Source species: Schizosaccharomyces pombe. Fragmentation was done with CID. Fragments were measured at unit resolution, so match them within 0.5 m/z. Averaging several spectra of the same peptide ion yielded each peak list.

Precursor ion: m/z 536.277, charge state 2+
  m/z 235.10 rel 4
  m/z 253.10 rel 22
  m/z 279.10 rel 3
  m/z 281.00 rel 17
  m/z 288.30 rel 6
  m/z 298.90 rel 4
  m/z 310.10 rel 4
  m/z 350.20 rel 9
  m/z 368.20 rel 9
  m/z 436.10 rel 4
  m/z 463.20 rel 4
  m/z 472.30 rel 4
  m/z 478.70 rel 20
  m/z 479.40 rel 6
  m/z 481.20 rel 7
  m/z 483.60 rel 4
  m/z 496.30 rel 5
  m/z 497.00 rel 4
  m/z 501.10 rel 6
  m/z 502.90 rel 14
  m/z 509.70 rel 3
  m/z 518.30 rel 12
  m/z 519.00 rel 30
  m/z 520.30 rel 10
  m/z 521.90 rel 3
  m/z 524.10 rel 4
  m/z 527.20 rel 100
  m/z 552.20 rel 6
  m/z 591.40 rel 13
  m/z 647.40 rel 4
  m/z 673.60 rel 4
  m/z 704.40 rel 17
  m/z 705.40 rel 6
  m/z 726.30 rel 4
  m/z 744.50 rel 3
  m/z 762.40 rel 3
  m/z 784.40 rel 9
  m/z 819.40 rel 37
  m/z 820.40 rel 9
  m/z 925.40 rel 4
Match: DHDLAPLYK (almost certain)
Explained intensity: 66%
Backbone bonds with an ion: 7 of 8
Marked peaks: 235.10 = b2-H2O, 253.10 = b2, 310.10 = y2, 350.20 = b3-H2O, 368.20 = b3, 463.20 = b4-H2O, 478.70 = y8²⁺, 481.20 = b4, 520.30 = y4, 527.20 = prec-H2O²⁺, 552.20 = b5, 591.40 = y5, 704.40 = y6, 705.40 = y6 iso1, 744.50 = b7-H2O, 762.40 = b7, 819.40 = y7, 820.40 = y7 iso1, 925.40 = b8